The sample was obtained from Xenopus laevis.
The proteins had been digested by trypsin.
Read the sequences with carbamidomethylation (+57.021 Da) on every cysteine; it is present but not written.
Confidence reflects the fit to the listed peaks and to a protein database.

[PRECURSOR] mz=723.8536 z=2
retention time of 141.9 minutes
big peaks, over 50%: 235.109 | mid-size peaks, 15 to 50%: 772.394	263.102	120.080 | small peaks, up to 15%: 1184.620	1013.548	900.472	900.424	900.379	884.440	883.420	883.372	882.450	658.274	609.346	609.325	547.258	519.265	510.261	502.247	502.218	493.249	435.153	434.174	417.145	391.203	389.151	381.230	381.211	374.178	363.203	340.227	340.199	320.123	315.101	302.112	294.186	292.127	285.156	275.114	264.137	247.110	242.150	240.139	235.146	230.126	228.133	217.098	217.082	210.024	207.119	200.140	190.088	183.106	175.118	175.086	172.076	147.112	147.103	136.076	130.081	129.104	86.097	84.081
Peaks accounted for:
147.11,y1 +K
294.19,y2 +F
381.21,y3 +S
510.26,y4 +E
609.33,y5 +V
772.39,y6 +Y
900.42,y7 +Q
1013.55,y8 +I
1184.62,y10 +GN
263.10,b2 +DF
320.12,b3 +G
434.17,b4 +N
547.26,b5 +I
129.10,y1-H2O
363.20,y3-H2O
493.25,y4-NH3
882.45,y7-H2O
883.42,y7-NH3
302.11,b3-H2O
417.15,b4-NH3
658.27,b6-NH3
235.11,a2
292.13,a3
519.27,a5
172.08,internal GN
200.14,internal NI-CO
217.08,internal ES
228.13,internal NI
242.15,internal IQ
285.16,internal GNI
391.20,internal QYV
84.08,Imm-K-NH3
86.10,Imm-L/I
120.08,Imm-F
136.08,Imm-Y
Top candidate: DFGNIQYVESFK
Confidence in the match: 99%
PTMs: none
Mass error: +6.9 ppm
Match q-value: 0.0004
Measured neutral mass: 1445.693 Da
Stretches of unproven order: D1-F2